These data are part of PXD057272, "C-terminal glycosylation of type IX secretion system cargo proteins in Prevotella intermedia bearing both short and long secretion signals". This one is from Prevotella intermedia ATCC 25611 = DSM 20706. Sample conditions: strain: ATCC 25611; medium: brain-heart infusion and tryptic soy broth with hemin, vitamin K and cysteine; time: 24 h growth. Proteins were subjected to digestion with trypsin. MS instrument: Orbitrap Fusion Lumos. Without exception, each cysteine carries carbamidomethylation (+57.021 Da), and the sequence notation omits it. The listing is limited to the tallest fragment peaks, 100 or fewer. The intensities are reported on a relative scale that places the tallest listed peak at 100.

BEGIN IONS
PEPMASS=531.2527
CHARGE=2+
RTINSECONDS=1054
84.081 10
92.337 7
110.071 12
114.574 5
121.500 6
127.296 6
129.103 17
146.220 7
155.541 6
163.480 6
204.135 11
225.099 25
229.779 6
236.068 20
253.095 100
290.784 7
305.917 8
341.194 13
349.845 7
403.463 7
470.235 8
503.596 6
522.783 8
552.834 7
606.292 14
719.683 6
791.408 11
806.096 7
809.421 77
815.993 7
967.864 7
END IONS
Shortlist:
1. DHPEIEHGK - 0.99
PTMs: none | Chemical formula: C45H68N14O16 | Calculated monoisotopic mass: 1060.4938 Da | Error: -2.8 ppm | Bonds covered: 4 of 8 | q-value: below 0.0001 | Source protein: Peptidase T (pepT, A0A2A6EH26) | Order not shown by the fragments: D1-H2, P3-I5, G8-K9
Explained peaks: 84.081 K-NH3 immonium; 110.071 H immonium; 129.103 y1-H2O; 204.135 y2; 225.099 a2; 253.095 b2; 341.194 y3; 470.235 y4; 606.292 internal PEIEH; 791.408 y7-H2O; 809.421 y7